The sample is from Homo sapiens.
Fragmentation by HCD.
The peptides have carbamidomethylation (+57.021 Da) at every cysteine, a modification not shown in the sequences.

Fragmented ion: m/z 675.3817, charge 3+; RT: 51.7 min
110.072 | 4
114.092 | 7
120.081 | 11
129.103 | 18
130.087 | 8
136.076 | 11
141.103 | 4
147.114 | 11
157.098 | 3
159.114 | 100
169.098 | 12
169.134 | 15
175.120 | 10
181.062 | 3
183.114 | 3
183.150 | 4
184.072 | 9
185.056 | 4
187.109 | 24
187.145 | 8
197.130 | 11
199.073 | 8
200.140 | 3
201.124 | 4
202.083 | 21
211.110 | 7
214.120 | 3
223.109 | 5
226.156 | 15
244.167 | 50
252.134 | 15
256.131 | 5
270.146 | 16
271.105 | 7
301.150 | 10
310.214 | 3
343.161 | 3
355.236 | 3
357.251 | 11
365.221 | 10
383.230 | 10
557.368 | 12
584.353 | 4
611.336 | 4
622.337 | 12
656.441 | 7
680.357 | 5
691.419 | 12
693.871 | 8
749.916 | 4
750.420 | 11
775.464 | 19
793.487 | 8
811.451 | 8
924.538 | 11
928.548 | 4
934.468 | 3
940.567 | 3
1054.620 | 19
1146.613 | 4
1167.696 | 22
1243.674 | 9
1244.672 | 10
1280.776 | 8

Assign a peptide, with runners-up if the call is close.
SVNSSPATIINFHVTVLPK
Est. probability: 0.99

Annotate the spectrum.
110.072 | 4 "Imm-H"
114.092 | 7 "?"
120.081 | 11 "Imm-F"
129.103 | 18 "y1-H2O"
130.087 | 8 "y1-NH3"
136.076 | 11 "?"
141.103 | 4 "?"
147.114 | 11 "y1"
157.098 | 3 "?"
159.114 | 100 "a2"
169.098 | 12 "b2-H2O"
169.134 | 15 "?"
175.120 | 10 "?"
181.062 | 3 "?"
183.114 | 3 "internal VT-H2O"
183.150 | 4 "?"
184.072 | 9 "internal NS-H2O"
185.056 | 4 "?"
187.109 | 24 "b2"
187.145 | 8 "?"
197.130 | 11 "?"
199.073 | 8 "?"
200.140 | 3 "?"
201.124 | 4 "internal VT"
202.083 | 21 "internal NS"
211.110 | 7 "?"
214.120 | 3 "internal VN"
223.109 | 5 "?"
226.156 | 15 "y2-H2O"
244.167 | 50 "y2"
252.134 | 15 "internal PAT-H2O"
256.131 | 5 "internal SPA"
270.146 | 16 "internal PAT"
271.105 | 7 "?"
301.150 | 10 "b3"
310.214 | 3 "internal VLP"
343.161 | 3 "internal SSPA"
355.236 | 3 "?"
357.251 | 11 "y3"
365.221 | 10 "?"
383.230 | 10 "internal PATI"
557.368 | 12 "y5"
584.353 | 4 "y10++"
611.336 | 4 "?"
622.337 | 12 "?"
656.441 | 7 "y6"
680.357 | 5 "?"
691.419 | 12 "y12++"
693.871 | 8 "?"
749.916 | 4 "?"
750.420 | 11 "?"
775.464 | 19 "y14++"
793.487 | 8 "?"
811.451 | 8 "?"
924.538 | 11 "?"
928.548 | 4 "?"
934.468 | 3 "?"
940.567 | 3 "y8"
1054.620 | 19 "y9"
1146.613 | 4 "?"
1167.696 | 22 "y10"
1243.674 | 9 "?"
1244.672 | 10 "?"
1280.776 | 8 "y11"

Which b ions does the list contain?
b2 and b3.